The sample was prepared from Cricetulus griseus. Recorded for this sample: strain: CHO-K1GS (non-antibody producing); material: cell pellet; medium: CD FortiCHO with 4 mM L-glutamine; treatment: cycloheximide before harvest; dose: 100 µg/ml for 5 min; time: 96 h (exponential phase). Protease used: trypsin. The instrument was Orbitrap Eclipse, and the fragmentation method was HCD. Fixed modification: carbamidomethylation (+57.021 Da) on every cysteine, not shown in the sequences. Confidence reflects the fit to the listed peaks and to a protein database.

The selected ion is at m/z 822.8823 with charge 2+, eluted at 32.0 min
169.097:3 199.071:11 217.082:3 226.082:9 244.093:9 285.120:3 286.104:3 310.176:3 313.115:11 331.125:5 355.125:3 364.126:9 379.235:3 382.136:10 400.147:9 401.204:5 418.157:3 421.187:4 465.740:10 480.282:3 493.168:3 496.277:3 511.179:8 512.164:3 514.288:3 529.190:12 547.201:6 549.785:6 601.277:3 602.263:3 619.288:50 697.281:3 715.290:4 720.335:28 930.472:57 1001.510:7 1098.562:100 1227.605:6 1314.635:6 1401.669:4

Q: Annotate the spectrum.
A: y3 = 421.187, y5 = 619.288, y6 = 720.335, y8 = 930.472, y8²⁺ = 465.740, y9 = 1001.510, y10 = 1098.562, y10²⁺ = 549.785, y11 = 1227.605, y12 = 1314.635, y13 = 1401.669, b2 = 244.093, b3 = 331.125, b4 = 418.157, b5 = 547.201, b7 = 715.290, y5-H2O = 601.277, y5-NH3 = 602.263, b2-H2O = 226.082, b3-H2O = 313.115, b4-H2O = 400.147, b5-H2O = 529.190, b7-H2O = 697.281, int. PA = 169.097, int. SE-H2O = 199.071, int. SE = 217.082, int. PAPI = 379.235, int. PAPIT = 480.282

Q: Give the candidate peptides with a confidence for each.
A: ENSSEPAPITPTCNK
Assignment confidence: 99%

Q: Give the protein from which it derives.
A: Ribosomal RNA processing protein 1 homolog B isoform X2 (Rrp1b, A0A8C2LUX2), residues 453 to 467; it is shared, with other genes numbering 2.

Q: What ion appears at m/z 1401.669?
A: Peak m/z 1401.669 -> y13: the last 13 residues (SSEPAPITPTCNK), charge 1+.